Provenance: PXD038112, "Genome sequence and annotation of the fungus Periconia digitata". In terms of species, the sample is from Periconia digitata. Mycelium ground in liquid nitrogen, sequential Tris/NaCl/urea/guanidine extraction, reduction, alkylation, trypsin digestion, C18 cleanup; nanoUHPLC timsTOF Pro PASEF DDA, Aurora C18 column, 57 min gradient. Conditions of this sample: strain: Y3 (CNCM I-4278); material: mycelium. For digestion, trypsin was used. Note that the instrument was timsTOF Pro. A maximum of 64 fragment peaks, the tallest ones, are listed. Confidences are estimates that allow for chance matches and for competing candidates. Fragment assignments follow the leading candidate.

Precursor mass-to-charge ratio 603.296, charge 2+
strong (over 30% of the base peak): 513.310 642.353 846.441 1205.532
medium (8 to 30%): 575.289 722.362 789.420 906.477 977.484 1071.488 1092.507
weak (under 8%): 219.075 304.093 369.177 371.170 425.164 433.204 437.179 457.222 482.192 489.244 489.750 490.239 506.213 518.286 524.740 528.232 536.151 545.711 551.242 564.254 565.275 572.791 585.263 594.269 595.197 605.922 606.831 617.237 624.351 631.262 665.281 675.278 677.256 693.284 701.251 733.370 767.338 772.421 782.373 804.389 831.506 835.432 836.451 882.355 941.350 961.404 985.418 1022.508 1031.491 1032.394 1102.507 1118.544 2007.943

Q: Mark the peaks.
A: {"y4": 513.310, "y5": 642.353, "y6": 789.420, "y7": 846.441, "y8": 977.484, "y8++": 489.244, "y9": 1092.507, "b6": 693.284, "b6-H2O": 675.278, "internal DMG": 304.093}

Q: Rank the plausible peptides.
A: LDMGFEPQIR (confidence 0.99)

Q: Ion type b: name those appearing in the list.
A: b6.